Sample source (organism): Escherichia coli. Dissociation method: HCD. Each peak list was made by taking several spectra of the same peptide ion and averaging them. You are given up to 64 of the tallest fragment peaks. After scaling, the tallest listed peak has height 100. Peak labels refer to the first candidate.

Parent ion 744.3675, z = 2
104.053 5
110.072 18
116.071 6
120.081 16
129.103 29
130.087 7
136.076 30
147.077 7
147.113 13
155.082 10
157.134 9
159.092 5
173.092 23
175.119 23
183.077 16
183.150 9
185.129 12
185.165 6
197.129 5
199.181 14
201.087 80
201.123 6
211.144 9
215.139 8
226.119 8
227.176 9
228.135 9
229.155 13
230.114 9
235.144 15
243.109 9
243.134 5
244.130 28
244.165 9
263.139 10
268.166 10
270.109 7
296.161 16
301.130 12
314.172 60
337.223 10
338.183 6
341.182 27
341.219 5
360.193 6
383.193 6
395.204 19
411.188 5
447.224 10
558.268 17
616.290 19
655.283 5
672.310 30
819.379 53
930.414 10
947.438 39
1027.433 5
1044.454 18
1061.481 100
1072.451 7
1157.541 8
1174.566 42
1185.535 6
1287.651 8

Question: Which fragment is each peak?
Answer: 1061.48 y8, 201.09 b2, 314.17 b3, 819.38 y6, 1174.57 y9, 947.44 y7, 136.08 imm. Y, 672.31 y5, 175.12 y1, 173.09 a2, 395.20 y3, 1044.45 y8-17, 558.27 y4, 296.16 b3-18, 120.08 imm. F, 183.08 b2-18, 199.18 int(LL-28), 185.13 int(AL), 930.41 y7-17, 157.13 int(AL-28), 243.11 int(NQ), 227.18 int(LL), 228.14 int(LN), 1157.54 y9-17, 1287.65 y10, 338.18 y2, 655.28 y5-17, 341.22 int(LLN)

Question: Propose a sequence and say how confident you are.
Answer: EALLNQFNYGYR
Confidence: 0.99

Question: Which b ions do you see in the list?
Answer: b2 and b3.